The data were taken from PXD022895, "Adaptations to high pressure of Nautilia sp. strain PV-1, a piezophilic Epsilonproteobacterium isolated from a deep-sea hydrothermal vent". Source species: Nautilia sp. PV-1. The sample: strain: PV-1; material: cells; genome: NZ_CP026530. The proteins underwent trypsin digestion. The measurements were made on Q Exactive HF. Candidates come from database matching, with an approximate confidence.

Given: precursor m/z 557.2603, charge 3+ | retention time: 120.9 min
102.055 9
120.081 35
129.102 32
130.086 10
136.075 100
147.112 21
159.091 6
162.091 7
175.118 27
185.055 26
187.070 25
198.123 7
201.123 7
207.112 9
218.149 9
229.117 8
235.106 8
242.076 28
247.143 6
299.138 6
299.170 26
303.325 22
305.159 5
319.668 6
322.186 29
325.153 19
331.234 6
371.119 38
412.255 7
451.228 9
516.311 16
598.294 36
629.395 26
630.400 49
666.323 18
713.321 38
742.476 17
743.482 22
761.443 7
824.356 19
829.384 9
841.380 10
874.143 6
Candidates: none found